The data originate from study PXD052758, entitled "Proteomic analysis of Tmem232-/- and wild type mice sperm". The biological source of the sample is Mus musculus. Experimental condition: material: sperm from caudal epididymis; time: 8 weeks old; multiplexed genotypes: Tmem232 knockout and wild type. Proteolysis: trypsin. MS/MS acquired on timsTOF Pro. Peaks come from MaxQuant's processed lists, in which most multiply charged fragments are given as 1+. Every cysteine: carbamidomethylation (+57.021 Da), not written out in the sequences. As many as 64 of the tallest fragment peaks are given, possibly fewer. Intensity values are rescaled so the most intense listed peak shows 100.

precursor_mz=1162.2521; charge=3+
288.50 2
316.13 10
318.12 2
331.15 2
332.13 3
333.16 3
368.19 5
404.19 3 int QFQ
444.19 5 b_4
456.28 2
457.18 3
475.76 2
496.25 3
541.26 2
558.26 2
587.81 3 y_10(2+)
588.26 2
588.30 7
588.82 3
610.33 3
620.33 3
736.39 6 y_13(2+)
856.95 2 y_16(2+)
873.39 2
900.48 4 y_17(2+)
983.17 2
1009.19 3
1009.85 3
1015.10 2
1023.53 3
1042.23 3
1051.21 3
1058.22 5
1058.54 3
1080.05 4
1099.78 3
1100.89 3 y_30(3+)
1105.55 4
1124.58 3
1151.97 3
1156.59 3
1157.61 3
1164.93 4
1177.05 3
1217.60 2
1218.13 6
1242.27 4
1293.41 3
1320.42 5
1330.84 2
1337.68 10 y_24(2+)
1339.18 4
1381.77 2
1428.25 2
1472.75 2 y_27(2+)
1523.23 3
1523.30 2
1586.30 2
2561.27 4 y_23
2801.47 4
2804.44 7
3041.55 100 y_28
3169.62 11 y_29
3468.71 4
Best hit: (ac)-AAMQPAAQLQFQNLMSPSGPSLPQPTPIHQEK (90%)
Modified residues: acetylation on the N-terminus; Formula: C153H242N42O47S2; Theoretical neutral mass: 3483.7279 Da; Bond coverage: 10 of 31; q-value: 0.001; Protein: IQ domain-containing protein N (Iqcn, A0A1D5RMD1); Measured neutral mass: 3483.734 Da; Residues whose order the peaks leave open: A1-A2, A6-Q8, Q10-M15, P17-G19, P20-L22, P23-K32